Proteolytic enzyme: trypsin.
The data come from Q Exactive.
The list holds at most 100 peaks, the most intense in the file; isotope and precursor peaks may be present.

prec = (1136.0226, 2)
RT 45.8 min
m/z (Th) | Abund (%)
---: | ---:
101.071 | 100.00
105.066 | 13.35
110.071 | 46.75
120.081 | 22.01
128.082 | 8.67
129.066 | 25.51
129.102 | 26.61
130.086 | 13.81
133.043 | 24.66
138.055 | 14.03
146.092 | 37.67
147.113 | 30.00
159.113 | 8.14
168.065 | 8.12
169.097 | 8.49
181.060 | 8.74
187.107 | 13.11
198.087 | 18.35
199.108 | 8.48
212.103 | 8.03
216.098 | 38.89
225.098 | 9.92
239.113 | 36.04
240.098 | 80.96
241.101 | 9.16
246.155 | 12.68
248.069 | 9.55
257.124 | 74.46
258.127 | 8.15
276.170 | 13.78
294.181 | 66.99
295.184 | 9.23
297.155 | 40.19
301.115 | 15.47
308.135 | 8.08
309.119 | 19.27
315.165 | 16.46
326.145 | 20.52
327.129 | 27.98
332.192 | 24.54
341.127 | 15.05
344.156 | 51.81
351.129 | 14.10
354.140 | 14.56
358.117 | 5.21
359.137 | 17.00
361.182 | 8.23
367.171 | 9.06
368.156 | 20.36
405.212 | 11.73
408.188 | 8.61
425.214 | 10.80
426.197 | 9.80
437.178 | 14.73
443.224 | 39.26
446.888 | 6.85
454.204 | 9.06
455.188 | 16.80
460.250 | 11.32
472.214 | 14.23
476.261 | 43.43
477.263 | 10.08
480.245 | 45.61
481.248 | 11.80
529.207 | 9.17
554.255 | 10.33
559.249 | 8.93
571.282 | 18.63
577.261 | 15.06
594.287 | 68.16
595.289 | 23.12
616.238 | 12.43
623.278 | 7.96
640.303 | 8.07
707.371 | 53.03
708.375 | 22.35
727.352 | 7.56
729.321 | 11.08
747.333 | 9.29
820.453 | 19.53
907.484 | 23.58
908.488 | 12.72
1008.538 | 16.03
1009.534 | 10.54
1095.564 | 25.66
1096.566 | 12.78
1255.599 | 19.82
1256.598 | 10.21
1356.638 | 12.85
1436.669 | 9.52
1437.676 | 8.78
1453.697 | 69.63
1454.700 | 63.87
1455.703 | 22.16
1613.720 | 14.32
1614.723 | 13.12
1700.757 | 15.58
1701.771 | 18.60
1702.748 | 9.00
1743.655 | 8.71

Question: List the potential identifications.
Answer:
1) VSQQQSC[Carbamidomethyl]PTC[Carbamidomethyl]STSLLNGEFK, probability 99%

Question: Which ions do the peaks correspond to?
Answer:
101.071  immonium Q
120.081  immonium F
129.102  y1-18
130.086  y1-17
133.043  immonium C(cam)
147.113  y1
159.113  a2
169.097  b2-18
187.107  b2
276.170  y2-18
294.181  y2
295.184  y2 13C
297.155  b3-18
301.115  internal NGE
315.165  b3
326.145  internal SQQ-18
341.127  internal C[Carbamidomethyl]PT-18
344.156  internal SQQ
359.137  internal C[Carbamidomethyl]PT
405.212  y3-18
425.214  b4-18
426.197  b4-17
443.224  b4
472.214  internal SQQQ
480.245  y4
481.248  y4 13C
554.255  b5-17
571.282  b5
577.261  y5-17
594.287  y5
595.289  y5 13C
640.303  b6-18
707.371  y6
708.375  y6 13C
727.352  y13(2+)
820.453  y7
907.484  y8
908.488  y8 13C
1008.538  y9
1009.534  y9 13C
1095.564  y10
1096.566  y10 13C
1255.599  y11
1256.598  y11 13C
1356.638  y12
1436.669  y13-17
1437.676  y13-17 13C
1453.697  y13
1454.700  y13 13C
1455.703  y13 13C2
1613.720  y14
1614.723  y14 13C
1700.757  y15
1701.771  y15 13C

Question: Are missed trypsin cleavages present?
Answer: It has none.